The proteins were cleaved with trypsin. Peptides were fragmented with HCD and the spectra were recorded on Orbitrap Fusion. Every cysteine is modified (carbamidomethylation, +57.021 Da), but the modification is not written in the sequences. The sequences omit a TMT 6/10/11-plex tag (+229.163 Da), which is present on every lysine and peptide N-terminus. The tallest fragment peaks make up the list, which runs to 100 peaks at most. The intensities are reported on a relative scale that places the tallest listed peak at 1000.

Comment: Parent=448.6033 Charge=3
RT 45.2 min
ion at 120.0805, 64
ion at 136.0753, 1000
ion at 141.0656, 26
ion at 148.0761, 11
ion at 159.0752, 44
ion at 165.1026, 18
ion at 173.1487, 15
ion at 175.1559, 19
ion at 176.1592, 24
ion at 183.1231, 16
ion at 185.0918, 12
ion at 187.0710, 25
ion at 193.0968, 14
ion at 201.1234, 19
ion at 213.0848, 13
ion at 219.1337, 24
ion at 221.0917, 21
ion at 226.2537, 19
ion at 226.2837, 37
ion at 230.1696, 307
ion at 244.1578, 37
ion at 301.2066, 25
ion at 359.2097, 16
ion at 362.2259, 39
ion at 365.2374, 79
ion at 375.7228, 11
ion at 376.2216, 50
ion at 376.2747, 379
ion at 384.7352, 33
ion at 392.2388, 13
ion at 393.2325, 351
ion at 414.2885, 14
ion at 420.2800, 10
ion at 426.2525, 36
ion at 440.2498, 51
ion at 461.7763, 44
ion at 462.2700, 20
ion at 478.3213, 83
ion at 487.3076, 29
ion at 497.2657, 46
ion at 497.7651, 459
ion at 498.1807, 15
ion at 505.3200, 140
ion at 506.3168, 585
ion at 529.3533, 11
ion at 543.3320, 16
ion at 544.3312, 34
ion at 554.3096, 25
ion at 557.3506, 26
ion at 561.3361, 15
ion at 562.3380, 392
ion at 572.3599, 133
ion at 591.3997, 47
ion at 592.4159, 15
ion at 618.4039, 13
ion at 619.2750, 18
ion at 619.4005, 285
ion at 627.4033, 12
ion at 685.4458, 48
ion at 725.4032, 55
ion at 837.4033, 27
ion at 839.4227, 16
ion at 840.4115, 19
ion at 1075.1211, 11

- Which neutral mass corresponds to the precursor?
  By the relation M = (m/z − 1.00728) × 3, M is 1342.788 Da.

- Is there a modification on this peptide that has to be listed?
  Nope.

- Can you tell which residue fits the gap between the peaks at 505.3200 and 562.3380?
  The distance between the peaks is 57.0180, which fits the residue mass of glycine (G), 57.0215.

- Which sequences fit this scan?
  YLLYGEK (secure)

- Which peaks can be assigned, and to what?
  376.2747 y_1 +K, 505.3200 y_2 +E, 562.3380 y_3 +G, 725.4032 y_4 +Y, 393.2325 b_1 +Y, 506.3168 b_2 +L, 619.4005 b_3 +L, 487.3076 y_2-18, 244.1578 y_2-18^2, 544.3312 y_3-18, 365.2374 a_1, 478.3213 a_2, 591.3997 a_3, 159.0752 int. GE-28, 187.0710 int. GE, 193.0968 int. YG-28, 221.0917 int. YG, 136.0753 immonium Y, 230.1696 cleaved tag

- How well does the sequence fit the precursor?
  -1.6 ppm, based on a calculated m/z of 448.6040.

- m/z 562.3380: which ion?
  m/z 562.3380 is y_3: the last 3 residues (GEK), charge 1+.

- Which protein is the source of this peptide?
  Small ribosomal subunit protein mS29 (DAP3, P51398), residues 124 to 130.

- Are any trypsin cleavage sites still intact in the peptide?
  It has none.